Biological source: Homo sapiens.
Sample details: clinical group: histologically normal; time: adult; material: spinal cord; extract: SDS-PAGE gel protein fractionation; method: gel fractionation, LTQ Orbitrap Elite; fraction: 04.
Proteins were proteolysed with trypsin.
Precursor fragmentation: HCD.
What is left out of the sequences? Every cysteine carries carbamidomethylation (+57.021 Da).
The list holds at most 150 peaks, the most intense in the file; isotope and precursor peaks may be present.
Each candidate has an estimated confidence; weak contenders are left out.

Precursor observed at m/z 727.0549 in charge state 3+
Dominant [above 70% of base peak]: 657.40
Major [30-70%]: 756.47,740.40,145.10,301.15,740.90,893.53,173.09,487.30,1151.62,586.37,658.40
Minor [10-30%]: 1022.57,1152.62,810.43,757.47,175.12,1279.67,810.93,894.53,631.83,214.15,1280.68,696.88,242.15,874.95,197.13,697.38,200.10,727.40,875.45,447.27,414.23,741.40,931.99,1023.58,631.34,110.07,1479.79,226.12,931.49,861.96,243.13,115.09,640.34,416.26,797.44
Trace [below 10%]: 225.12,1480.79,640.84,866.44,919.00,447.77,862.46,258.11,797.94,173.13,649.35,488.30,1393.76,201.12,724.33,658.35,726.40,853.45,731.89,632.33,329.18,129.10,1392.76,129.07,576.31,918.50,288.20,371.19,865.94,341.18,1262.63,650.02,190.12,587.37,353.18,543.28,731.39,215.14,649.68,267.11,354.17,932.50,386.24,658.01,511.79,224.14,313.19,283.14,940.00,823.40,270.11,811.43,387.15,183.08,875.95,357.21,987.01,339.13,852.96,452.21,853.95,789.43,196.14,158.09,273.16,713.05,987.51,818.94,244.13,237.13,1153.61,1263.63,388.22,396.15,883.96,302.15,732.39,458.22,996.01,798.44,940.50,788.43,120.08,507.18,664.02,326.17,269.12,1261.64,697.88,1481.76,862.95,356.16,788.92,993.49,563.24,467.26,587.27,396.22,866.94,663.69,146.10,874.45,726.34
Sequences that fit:
#1 TAQLER[+0.9840]SLQEEHVAVAQLR (99%)
Elemental formula: C92H155N29O32; Explained intensity: 78%; From protein: Plectin (PLEC, Q15149); Position in protein: 1726-1744; Taxon: Homo sapiens; Stretches of unproven order: T1-A2
Peak identities:
y1: 175.12
y2: 288.20
y3: 416.26
y4: 487.30
y5: 586.37
y6: 657.40
y7: 756.47
y8: 893.53
y8++: 447.27
y9: 1022.57
y9++: 511.79
y10: 1151.62
y10++: 576.31
y11: 1279.67
y11++: 640.34
y12: 1392.76
y12++: 696.88
y13: 1479.79
y13++: 740.40
y14++: 818.94
y16++: 940.00
b2: 173.09
b3: 301.15
b4: 414.23
b5: 543.28
y1-NH3: 158.09
y11-H2O++: 631.34
y11-NH3++: 631.83
y13-H2O++: 731.39
y13-NH3++: 731.89
y14-NH3++: 810.43
y15-H2O++: 874.45
y15-NH3++: 874.95
y16-NH3++: 931.49
b3-H2O: 283.14
b4-H2O: 396.22
a2: 145.10
a3: 273.16
a4: 386.24
SL-CO internal: 173.13
AQ internal: 200.10
SL internal: 201.12
QL-CO internal: 214.15
LE-CO internal: 215.14
LE-H2O internal: 225.12
HV internal: 237.13
QL internal: 242.15
LE internal: 243.13
QE internal: 258.11
EH internal: 267.11
AQL internal: 313.19
SLQ internal: 329.18
QLE-H2O internal: 353.18
QLE internal: 371.19
QEE internal: 387.15
EEH internal: 396.15
SLQE internal: 458.22
immonium H: 110.07
a2 M+1: 146.10
b3 M+1: 302.15
y8++ M+1: 447.77
y4 M+1: 488.30
y5 M+1: 587.37
y11-NH3++ M+1: 632.33
y11++ M+1: 640.84
y6 M+1: 658.40
y12++ M+1: 697.38
y12++ M+2: 697.88
y13-NH3++ M+1: 732.39
y13++ M+1: 740.90
y13++ M+2: 741.40
y7 M+1: 757.47
y14-NH3++ M+1: 810.93
y14-NH3++ M+2: 811.43
y15-NH3++ M+1: 875.45
y15-NH3++ M+2: 875.95
y8 M+1: 894.53
y16-NH3++ M+1: 931.99
y16-NH3++ M+2: 932.50
y16++ M+1: 940.50
y9 M+1: 1023.58
y10 M+1: 1152.62
y11 M+1: 1280.68
y12 M+1: 1393.76
y13 M+1: 1480.79